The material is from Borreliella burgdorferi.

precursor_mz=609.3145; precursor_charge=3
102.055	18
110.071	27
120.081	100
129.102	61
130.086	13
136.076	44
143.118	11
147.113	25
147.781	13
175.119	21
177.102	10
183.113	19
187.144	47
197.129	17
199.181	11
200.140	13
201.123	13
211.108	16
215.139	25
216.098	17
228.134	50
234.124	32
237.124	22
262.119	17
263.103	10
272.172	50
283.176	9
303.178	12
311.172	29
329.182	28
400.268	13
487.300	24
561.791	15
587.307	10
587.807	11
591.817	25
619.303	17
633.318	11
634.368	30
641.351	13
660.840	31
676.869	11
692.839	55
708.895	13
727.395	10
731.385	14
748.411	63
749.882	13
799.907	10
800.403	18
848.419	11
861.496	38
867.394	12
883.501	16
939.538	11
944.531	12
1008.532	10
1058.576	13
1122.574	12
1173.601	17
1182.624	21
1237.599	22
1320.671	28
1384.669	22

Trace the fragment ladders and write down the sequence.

The precursor's neutral mass is 1824.922 Da, given m/z 609.3145 and charge 3+.

y series, reading in from the C-terminus, initial value water plus a proton (19.018):
y1 175.119: +156.101 = R
y2 272.172: +97.053 = P
y3 400.268: +128.096 = K
y4 487.300: +87.032 = S
y5 634.368: +147.068 = F
y6 748.411: +114.043 = N
y7 861.496: +113.085 = L/I
y8 1008.532: +147.036 = M(+15.99)
y9 1122.574: +114.042 = N
y10 1237.599: +115.025 = D
y11 1384.669: +147.070 = F
From the final y ion to the whole peptide (MH+): 441.26 = a gap, not read here

b ions read from the N-terminal end; the starting point is a proton (1.007):
b2 228.134: +227.127 = maybe A + R, or L/I + N, or Q + V; order not shown
b3 329.182: +101.048 = T

Across the two ladders, b 329.182 to the complement of y 1384.669: 113.09 = L/I

These singly charged ions give only part of the sequence: {227.127}TLFDNM(ox)LNFSKPR. Read L as L or I.

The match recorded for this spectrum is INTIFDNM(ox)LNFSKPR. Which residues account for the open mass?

IN weighs 227.127, for the gap of 227.127.
Peptide mass: 1824.919 Da (calculated).

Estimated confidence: secure, 99%
Fragment matches:
m/z 175.119: y1
m/z 272.172: y2
m/z 400.268: y3
m/z 487.300: y4
m/z 634.368: y5
m/z 748.411: y6
m/z 861.496: y7
m/z 1008.532: y8
m/z 1122.574: y9
m/z 561.791: y9++
m/z 1237.599: y10
m/z 619.303: y10++
m/z 1384.669: y11
m/z 692.839: y11++
m/z 799.907: y13++
m/z 228.134: b2
m/z 329.182: b3
m/z 731.385: y6-NH3
m/z 944.531: y8-CH4SO
m/z 1058.576: y9-CH4SO
m/z 1173.601: y10-CH4SO
m/z 587.307: y10-CH4SO++
m/z 1320.671: y11-CH4SO
m/z 660.840: y11-CH4SO++
m/z 848.419: y14-NH3++
m/z 211.108: b2-NH3
m/z 311.172: b3-H2O
m/z 800.403: b7-H2O
m/z 200.140: a2
m/z 187.144: int TI-CO
m/z 197.129: int TI-H2O
m/z 215.139: int TI
m/z 216.098: int NT
m/z 234.124: int NF-CO
m/z 262.119: int NF
m/z 263.103: int FD
m/z 120.081: immonium F
m/z 587.807: y10-CH4SO++ isotope